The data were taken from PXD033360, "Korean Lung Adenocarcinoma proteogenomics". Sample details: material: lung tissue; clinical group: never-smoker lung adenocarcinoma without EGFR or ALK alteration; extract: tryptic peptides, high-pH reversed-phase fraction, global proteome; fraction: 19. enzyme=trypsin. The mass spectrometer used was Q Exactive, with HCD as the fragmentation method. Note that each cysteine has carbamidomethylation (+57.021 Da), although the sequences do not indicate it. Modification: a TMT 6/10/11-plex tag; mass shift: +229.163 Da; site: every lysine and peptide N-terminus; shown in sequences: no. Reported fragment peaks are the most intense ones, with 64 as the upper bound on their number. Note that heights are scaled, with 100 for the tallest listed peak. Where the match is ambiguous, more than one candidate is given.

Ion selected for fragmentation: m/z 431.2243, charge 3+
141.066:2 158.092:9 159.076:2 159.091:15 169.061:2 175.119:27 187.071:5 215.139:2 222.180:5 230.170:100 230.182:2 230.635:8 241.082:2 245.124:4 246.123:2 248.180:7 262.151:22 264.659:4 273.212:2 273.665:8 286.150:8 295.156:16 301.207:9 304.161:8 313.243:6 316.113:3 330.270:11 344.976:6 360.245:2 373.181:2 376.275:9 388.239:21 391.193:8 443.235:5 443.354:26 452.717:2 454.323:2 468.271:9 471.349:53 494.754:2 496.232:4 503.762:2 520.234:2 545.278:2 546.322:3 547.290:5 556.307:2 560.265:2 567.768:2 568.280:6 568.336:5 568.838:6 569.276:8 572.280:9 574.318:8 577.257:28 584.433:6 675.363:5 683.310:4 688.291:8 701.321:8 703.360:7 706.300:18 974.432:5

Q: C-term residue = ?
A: R, arginine.

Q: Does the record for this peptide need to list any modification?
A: Negative.

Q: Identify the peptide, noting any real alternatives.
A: ASWEERER (high)

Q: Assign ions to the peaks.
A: 175.12 = y1; 304.16 = y2; 230.64 = y3++; 295.16 = y4++; 452.72 = y6++; 496.23 = y7++; 301.21 = b1; 388.24 = b2; 574.32 = b3; 703.36 = b4; 494.75 = b6++; 158.09 = y1-NH3; 286.15 = y2-H2O; 443.24 = y3-NH3; 572.28 = y4-NH3; 701.32 = y5-NH3; 974.43 = y7-NH3; 556.31 = b3-H2O; 273.21 = a1; 360.25 = a2; 546.32 = a3; 675.36 = a4; 159.09 = immonium W; 230.17 = cleaved tag

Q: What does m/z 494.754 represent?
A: m/z 494.754: b6++, the first 6 residues (ASWEER), charge 2+.

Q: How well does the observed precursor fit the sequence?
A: The error is -0.7 ppm, given a calculated m/z of 431.2246.

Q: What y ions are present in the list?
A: y1, y2, y3, y4, y6 and y7.

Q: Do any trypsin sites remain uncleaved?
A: Cleavage did not occur after R6; the total is 1.